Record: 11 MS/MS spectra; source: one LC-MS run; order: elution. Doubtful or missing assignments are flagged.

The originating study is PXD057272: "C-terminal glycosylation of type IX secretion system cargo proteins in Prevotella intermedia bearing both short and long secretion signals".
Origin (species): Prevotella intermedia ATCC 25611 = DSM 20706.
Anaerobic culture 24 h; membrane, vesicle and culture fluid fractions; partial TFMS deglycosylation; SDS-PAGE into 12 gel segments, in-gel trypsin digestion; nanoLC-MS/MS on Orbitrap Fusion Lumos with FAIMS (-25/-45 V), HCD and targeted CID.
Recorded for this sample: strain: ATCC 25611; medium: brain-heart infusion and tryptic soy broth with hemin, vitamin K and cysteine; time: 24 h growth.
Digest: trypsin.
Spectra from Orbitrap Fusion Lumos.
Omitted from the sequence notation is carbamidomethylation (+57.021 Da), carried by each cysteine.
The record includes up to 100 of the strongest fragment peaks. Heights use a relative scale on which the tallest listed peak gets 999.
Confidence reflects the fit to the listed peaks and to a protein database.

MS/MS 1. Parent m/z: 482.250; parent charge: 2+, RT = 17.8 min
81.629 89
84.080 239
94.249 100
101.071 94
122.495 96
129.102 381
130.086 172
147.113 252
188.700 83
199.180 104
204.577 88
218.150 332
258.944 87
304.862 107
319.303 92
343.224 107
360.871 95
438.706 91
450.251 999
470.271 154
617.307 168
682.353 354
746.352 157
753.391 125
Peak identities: 84.080 (imm. K-NH3), 129.102 (y1-H2O), 130.086 (y1-NH3), 147.113 (y1), 218.150 (y2), 450.251 (p-CH4SO^2), 470.271 (b4), 617.307 (b5), 682.353 (b6-CH4SO), 746.352 (b6), 753.391 (b7-CH4SO)
Proposed peptides:
- RLAEM(ox)EAK, high, 99%
Bond coverage: 4 of 7
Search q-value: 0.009
Residues the ladder does not order: R1-E4

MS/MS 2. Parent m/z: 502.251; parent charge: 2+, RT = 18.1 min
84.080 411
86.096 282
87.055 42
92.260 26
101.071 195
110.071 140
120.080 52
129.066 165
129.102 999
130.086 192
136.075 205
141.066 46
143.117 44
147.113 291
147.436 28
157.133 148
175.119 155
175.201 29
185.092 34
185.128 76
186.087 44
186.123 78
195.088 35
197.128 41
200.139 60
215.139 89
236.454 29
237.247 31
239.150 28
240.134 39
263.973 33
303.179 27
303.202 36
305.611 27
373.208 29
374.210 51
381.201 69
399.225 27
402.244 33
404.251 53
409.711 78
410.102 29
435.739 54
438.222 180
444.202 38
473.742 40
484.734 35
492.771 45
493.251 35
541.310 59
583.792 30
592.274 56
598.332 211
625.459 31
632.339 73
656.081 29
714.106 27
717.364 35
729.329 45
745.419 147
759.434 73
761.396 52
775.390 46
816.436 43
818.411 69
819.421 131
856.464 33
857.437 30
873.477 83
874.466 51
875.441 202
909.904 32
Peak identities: 84.080 (imm. K-NH3), 101.071 (a2), 110.071 (imm. H), 129.066 (b2), 129.102 (y1-H2O), 130.086 (y1-NH3), 136.075 (imm. Y), 147.113 (y1), 186.087 (b3), 303.202 (y3), 381.201 (y7^2), 404.251 (y4), 409.711 (y8^2), 438.222 (y9^2), 473.742 (y10^2), 493.251 (p-H2O^2), 541.310 (y5), 598.332 (y6), 761.396 (y7), 818.411 (y8), 857.437 (y9-H2O), 875.441 (y9)
Proposed peptides:
- GAGGYGHTGVK, high, 99%
Bond coverage: 9 of 10
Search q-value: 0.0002
Residues the ladder does not order: G9-V10

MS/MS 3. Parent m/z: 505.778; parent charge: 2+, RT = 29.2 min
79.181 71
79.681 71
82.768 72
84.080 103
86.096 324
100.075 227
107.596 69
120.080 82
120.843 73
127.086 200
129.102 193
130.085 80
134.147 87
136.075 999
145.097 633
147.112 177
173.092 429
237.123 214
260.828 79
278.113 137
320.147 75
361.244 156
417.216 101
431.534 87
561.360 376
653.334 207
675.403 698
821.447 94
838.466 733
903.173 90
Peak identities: 84.080 (imm. K-NH3), 86.096 (imm. L/I), 129.102 (y1-H2O), 130.085 (y1-NH3), 136.075 (imm. Y), 145.097 (a2), 147.112 (y1), 173.092 (b2), 278.113 (YN internal), 361.244 (y3), 561.360 (y5), 675.403 (y6), 821.447 (y7-NH3), 838.466 (y7)
Proposed peptides:
- ATYNSLTLK, high, 99%
Bond coverage: 5 of 8
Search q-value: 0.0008
Residues the ladder does not order: A1-T2, S5-L6, T7-L8

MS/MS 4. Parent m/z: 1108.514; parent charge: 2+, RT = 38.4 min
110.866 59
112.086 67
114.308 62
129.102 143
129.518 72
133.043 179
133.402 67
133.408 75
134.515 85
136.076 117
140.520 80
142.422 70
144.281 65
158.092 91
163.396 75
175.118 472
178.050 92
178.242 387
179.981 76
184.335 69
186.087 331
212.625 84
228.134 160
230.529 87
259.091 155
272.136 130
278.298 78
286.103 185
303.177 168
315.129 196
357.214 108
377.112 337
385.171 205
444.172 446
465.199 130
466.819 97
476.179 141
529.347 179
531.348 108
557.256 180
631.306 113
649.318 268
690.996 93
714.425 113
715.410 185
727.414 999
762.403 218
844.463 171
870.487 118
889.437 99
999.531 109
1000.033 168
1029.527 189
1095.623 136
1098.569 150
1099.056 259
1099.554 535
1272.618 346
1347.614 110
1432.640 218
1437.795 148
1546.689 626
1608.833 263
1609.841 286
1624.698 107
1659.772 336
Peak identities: 112.086 (imm. R-NH3), 133.043 (imm. C(cam)), 158.092 (a2), 175.118 (y1), 186.087 (b2), 303.177 (y2), 315.129 (b3), 444.172 (b4), 529.347 (y4), 557.256 (b5), 715.410 (y6), 1029.527 (y9), 1272.618 (y12), 1432.640 (y13), 1546.689 (y14), 1659.772 (y15)
Proposed peptides:
- NAEEIINCGDAGQEGELIQR, high, 99%
Bond coverage: 12 of 19
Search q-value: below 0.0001
Residues the ladder does not order: N1-A2, G9-A11, G12-E14, G15-E16

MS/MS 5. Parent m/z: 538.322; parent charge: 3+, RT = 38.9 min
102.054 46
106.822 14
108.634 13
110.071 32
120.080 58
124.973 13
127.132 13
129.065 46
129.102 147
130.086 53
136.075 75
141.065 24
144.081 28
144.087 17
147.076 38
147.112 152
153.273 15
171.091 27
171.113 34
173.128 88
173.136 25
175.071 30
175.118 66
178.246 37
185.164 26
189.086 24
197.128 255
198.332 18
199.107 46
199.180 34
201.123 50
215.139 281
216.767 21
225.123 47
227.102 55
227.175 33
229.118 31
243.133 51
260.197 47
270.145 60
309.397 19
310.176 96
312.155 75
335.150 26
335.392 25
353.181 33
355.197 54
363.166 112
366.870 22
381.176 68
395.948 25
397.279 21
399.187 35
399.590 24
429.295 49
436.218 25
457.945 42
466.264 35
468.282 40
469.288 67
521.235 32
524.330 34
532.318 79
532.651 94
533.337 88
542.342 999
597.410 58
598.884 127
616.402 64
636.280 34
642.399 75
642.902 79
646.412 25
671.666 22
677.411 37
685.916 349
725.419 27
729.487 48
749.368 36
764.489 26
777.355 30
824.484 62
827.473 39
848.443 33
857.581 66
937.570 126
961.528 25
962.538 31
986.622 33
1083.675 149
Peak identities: 102.054 (a1), 129.102 (y1-H2O), 130.086 (y1-NH3), 147.076 (SS-CO internal), 147.112 (y1), 173.128 (LS-CO internal), 175.071 (SS internal), 199.107 (PE-CO internal), 201.123 (LS internal), 215.139 (a2), 225.123 (b2-H2O), 227.102 (PE internal), 229.118 (EV internal), 243.133 (b2), 260.197 (y2), 312.155 (b3-H2O), 355.197 (PEK internal), 399.187 (b4-H2O), 429.295 (y7^2), 468.282 (IPEK internal), 532.318 (p-H2O^3), 532.651 (p-NH3^3), 533.337 (y9-H2O^2), 542.342 (y9^2), 598.884 (y10^2), 616.402 (y5), 642.399 (y11^2), 642.902 (y11^2 13C), 685.916 (y12^2), 725.419 (b13-NH3^2), 729.487 (y6), 857.581 (y7), 986.622 (y8), 1083.675 (y9)
Proposed peptides:
- ELSSIPEKIKEVLK, high, 99%
Bond coverage: 10 of 13
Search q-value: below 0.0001
Residues the ladder does not order: E1-L2, K10-V12

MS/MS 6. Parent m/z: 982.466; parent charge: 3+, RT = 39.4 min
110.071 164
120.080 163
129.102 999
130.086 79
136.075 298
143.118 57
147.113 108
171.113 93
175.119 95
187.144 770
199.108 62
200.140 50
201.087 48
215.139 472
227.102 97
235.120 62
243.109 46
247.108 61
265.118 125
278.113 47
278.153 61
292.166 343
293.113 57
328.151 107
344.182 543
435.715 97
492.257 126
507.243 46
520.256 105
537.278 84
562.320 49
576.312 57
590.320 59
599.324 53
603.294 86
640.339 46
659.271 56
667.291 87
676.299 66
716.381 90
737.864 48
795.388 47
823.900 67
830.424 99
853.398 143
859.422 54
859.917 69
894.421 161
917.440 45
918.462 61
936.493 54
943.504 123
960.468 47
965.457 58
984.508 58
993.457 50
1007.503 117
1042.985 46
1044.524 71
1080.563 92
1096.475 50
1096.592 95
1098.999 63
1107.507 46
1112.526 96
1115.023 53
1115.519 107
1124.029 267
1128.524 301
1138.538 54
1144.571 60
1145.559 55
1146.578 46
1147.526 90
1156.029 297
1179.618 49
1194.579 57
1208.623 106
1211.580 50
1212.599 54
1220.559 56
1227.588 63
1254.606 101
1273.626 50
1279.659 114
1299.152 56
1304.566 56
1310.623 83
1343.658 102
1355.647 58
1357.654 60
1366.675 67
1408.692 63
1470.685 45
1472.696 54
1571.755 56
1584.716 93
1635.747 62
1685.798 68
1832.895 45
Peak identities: 110.071 (imm. H), 120.080 (imm. F), 129.102 (y1-H2O), 130.086 (y1-NH3), 136.075 (imm. Y), 147.113 (y1), 187.144 (a2), 215.139 (b2), 243.109 (GGQ internal), 278.153 (y2), 328.151 (PET internal), 344.182 (b3), 507.243 (b4), 520.256 (y5), 603.294 (y6-CH4SO), 667.291 (y6), 676.299 (PETSFN internal), 716.381 (y7-CH4SO), 830.424 (y8-CH4SO), 894.421 (y8), 943.504 (y9-CH4SO), 1007.503 (y9), 1042.985 (y19^2), 1080.563 (y10-CH4SO), 1098.999 (y20-NH3^2), 1107.507 (y20^2), 1124.029 (y21-CH4SO^2), 1144.571 (y10), 1147.526 (y21-NH3^2), 1156.029 (y21^2), 1208.623 (y12-CH4SO), 1211.580 (y22-NH3^2), 1279.659 (y13-CH4SO), 1310.623 (b11), 1343.658 (y13), 1472.696 (y14), 1584.716 (b13-H2O), 1635.747 (y15), 1685.798 (y16-CH4SO)
Proposed peptides:
- TIEYKPETSFNYEAGAHLNLM(ox)GGQMK, high, 99%
Bond coverage: 16 of 25
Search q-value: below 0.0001
Residues the ladder does not order: T1-I2, T8-N11, A14-A16, N19-L20, G22-Q24

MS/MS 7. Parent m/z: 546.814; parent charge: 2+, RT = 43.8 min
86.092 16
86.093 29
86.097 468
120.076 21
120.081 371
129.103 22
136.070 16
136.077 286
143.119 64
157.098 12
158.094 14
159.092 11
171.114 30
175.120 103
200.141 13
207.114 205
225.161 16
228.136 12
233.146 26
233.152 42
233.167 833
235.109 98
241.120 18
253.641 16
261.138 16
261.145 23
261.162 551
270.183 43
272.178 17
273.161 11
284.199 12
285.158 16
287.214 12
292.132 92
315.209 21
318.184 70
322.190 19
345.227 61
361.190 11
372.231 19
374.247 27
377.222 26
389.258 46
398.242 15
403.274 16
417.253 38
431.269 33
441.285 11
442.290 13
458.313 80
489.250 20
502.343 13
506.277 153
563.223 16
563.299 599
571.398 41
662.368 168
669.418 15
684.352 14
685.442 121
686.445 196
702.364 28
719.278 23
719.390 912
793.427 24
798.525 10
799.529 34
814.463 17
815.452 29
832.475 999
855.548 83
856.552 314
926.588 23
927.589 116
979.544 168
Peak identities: 86.097 (imm. L/I), 120.081 (imm. F), 129.103 (GV-CO internal), 143.119 (LG-CO internal), 157.098 (GV internal), 158.094 (y1-NH3), 171.114 (LG internal), 175.120 (y1), 233.167 (a2), 261.162 (b2), 270.183 (LGV internal), 318.184 (FLG internal), 322.190 (y2), 374.247 (b3), 403.274 (a4), 417.253 (FLGV internal), 431.269 (b4), 489.250 (y4-NH3), 506.277 (y4), 563.299 (y5), 662.368 (y6), 702.364 (y7-NH3), 719.390 (y7), 814.463 (y8-H2O), 815.452 (y8-NH3), 832.475 (y8), 979.544 (y9)
Proposed peptides:
- IFLGVGPSFR, high, 99%
Bond coverage: 8 of 9
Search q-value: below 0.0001
Residues the ladder does not order: P7-S8
Looks chimeric with: YAGINIIGLR/2 at m/z 545.32, with 235.109 (b2), 292.132 (b3), 345.227 (y3), 458.313 (y4), 571.398 (y5), 685.442 (y6), 798.525 (y7), 855.548 (y8), 926.588 (y9)

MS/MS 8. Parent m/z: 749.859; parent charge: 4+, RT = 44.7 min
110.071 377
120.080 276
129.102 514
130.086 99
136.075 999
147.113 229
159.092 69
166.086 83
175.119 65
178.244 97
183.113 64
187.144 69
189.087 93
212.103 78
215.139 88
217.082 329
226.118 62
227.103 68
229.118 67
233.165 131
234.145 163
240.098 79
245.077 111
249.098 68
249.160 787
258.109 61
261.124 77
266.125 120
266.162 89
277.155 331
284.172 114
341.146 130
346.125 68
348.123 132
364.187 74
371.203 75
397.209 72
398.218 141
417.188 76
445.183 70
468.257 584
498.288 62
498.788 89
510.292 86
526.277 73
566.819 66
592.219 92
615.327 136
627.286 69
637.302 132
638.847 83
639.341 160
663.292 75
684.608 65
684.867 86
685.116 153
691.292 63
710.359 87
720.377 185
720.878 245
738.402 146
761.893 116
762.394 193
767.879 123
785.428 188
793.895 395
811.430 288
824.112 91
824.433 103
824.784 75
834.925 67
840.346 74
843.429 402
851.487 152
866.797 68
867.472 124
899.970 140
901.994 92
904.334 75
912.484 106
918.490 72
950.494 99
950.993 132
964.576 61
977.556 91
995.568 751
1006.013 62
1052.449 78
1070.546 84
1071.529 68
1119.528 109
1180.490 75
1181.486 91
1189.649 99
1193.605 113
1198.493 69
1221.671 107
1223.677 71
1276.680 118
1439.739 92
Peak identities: 110.071 (imm. H), 120.080 (imm. F), 129.102 (y1-H2O), 130.086 (y1-NH3), 136.075 (imm. Y), 147.113 (y1), 187.144 (TL-CO internal), 189.087 (SE-CO internal), 215.139 (TL internal), 217.082 (SE internal), 226.118 (y4-NH3^2), 240.098 (EQ-H2O internal), 245.077 (DE internal), 249.160 (a2), 258.109 (EQ internal), 266.162 (y2-H2O), 277.155 (b2), 284.172 (y2), 346.125 (TDE internal), 348.123 (SEM internal), 364.187 (b3), 371.203 (y3), 445.183 (YSGH internal), 468.257 (y4), 498.288 (y9^2), 566.819 (y10^2), 615.327 (y5), 638.847 (y12^2), 720.377 (y13^2), 720.878 (y13^2 13C), 761.893 (y14-CH4SO^2), 762.394 (y14-CH4SO^2 13C), 785.428 (y7), 793.895 (y14^2), 811.430 (y15-CH4SO^2), 840.346 (b7), 843.429 (y15^2), 899.970 (y16^2), 918.490 (y17-CH4SO^2), 950.494 (y17^2), 950.993 (y17^2 13C), 977.556 (y9-H2O), 995.568 (y9), 1006.013 (y18-NH3^2), 1180.490 (b10-H2O), 1181.486 (b10-H2O 13C), 1189.649 (y11), 1198.493 (b10), 1276.680 (y12), 1439.739 (y13)
Proposed peptides:
- YLSEMTDEQTLVM(ox)YSGHPLGLFPSHK, high, 99%
Bond coverage: 18 of 25
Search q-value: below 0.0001
Residues the ladder does not order: Y1-L2, E4-D7, E8-Q9, P18-L19, G20-L21
Looks chimeric with: FLHQPDRADIPENIKEQLIVELYSK/4 at m/z 749.65, with 234.145 (y2), 397.209 (y3), 398.218 (b3), 510.292 (y4), 526.277 (b4), 738.402 (y6), 851.487 (y7), 964.576 (y8), 1193.605 (b10), 1221.671 (y10)

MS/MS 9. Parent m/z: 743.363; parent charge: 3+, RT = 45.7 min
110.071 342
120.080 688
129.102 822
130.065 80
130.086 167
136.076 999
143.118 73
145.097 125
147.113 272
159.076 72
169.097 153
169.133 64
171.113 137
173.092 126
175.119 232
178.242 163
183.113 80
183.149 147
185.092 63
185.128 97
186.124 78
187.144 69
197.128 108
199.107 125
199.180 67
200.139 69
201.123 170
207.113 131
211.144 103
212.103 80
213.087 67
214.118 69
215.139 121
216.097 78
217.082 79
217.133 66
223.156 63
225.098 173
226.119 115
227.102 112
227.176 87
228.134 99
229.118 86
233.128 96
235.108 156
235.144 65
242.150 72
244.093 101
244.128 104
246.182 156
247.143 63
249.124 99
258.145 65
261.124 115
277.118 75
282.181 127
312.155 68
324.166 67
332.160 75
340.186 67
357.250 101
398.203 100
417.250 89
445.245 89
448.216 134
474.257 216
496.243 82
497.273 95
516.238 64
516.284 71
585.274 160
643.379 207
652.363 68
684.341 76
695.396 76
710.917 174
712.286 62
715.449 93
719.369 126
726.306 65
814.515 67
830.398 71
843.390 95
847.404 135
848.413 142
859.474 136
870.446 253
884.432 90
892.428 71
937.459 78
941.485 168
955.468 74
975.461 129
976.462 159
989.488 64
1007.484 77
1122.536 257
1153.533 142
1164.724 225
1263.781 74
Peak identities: 110.071 (imm. H), 120.080 (imm. F), 136.076 (imm. Y), 175.119 (y1), 216.097 (y4-NH3^2), 233.128 (a2), 261.124 (b2), 282.181 (PAL internal), 332.160 (b3), 417.250 (a4), 445.245 (b4), 448.216 (y4), 585.274 (y5), 684.341 (y6), 847.404 (y7), 848.413 (y7 13C), 892.428 (y15^2), 975.461 (y8), 976.462 (y8 13C), 1007.484 (b9), 1122.536 (y9)
Proposed peptides:
- YPALVYGDQVFQYVHTGDR, high, 99%
Bond coverage: 11 of 18
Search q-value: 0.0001
Residues the ladder does not order: Y1-P2, V5-Q9, T16-D18

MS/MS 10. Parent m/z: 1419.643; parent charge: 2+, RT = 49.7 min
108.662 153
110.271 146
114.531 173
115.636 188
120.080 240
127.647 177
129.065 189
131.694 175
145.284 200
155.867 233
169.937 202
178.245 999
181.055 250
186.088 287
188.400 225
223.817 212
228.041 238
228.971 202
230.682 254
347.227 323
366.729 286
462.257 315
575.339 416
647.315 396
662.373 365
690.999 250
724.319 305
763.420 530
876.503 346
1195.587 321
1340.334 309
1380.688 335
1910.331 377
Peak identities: 120.080 (imm. F), 347.227 (y3), 462.257 (y4), 575.339 (y5), 647.315 (b6), 662.373 (y6), 763.420 (y7), 876.503 (y8)
Proposed peptides:
- FNTANVTDMNGM(ox)FANCSALTSLDLSK, low, 50%
- FNTANVTDM(ox)NGMFANCSALTSLDLSK, low, 40%
Too few site-determining ions to place the modification firmly.

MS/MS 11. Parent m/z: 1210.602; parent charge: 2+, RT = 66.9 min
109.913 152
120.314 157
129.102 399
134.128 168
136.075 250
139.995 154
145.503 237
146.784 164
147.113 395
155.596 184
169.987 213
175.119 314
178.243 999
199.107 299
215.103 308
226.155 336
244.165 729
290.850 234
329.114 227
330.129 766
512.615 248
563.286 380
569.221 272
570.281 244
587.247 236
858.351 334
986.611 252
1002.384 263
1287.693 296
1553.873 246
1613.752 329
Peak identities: 129.102 (y1-H2O), 147.113 (y1), 215.103 (b2), 226.155 (y2-H2O), 244.165 (y2), 330.129 (b3), 563.286 (y5), 858.351 (b8), 1287.693 (y12)
Proposed peptides:
- DVDIDDNAFKGIEAIIQSMTPK, fairly high, 90%
Bond coverage: 7 of 21
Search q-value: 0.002
Residues the ladder does not order: D1-V2, I4-A8, F9-K10, G11-Q17, S18-T20